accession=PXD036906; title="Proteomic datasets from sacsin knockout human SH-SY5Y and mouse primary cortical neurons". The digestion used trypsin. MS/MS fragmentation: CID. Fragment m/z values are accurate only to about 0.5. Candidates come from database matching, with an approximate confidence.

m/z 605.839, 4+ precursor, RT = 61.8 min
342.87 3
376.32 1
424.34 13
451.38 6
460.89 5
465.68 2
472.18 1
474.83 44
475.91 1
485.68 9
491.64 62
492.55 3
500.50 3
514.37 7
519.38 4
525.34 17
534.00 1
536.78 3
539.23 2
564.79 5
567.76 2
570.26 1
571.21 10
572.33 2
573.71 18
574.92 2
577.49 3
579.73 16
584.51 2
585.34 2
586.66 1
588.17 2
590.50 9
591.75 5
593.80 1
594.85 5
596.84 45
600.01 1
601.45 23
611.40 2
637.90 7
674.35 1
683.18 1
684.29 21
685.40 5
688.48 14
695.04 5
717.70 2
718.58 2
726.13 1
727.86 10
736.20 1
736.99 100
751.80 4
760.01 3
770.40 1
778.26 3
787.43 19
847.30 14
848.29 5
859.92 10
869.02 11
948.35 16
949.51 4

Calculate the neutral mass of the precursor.
2419.327 Da, i.e. (m/z − 1.00728) × 4.

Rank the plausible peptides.
[TMT6plex]-IEVLYTPTAMIRPEPAHPR
Match confidence: 0.99
Competing matches: none

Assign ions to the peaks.
mz,ion
424.34,b5++
474.83,b6++
491.64,y13+++
525.34,y14+++
536.78,y9++
571.21,b3
572.33,b3 13C
573.71,b8++ or y15-H2O+++
579.73,y15+++
601.45,precursor-H2O++++
637.90,y11++
684.29,b4
685.40,b4 13C
688.48,y12++
727.86,y13-H2O++
736.99,y13++
787.43,y14++
847.30,b5
848.29,b5 13C
859.92,y15-H2O++
869.02,y15++
948.35,b6
949.51,b6 13C